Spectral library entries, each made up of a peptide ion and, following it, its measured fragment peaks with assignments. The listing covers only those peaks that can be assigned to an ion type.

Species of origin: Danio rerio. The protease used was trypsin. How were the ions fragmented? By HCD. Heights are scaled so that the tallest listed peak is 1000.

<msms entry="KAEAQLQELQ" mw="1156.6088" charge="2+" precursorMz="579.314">
<mz>129.066 130.050 147.077 200.103 200.140 242.150 243.135 258.109 260.161 264.643 311.136 311.172 313.188 321.185 329.146 329.182 371.193 385.214 400.184 400.219 442.230 449.736 499.251 511.252 528.278 613.369 623.353 624.339 641.364 752.396 769.422 870.469 880.452 881.441 898.464 983.552 993.537 994.525 1011.549</mz>
<intensity>30 566 1000 30 21 91 54 78 238 22 25 44 22 43 32 58 110 26 21 43 22 47 38 66 172 48 24 47 228 53 190 50 42 89 462 36 21 33 111</intensity>
<label>"y1-H2O" "y1-NH3" "y1" "int(AQ)" "b2" "y2-H2O" "y2-NH3" "int(QE)" "y2" "b5++" "int(EAQ-H2O)" "b3-H2O" "int(AQL)" "b6++" "int(EAQ)" "b3" "y3-H2O" "b7++" "int(AEAQ)" "b4" "int(EAQL)" "b8++" "y4-H2O" "b5-NH3" "b5" "a6" "b6-H2O" "b6-NH3" "b6" "b7-NH3" "b7" "a8" "b8-H2O" "b8-NH3" "b8" "a9" "b9-H2O" "b9-NH3" "b9"</label>
</msms>
P(correct): 99%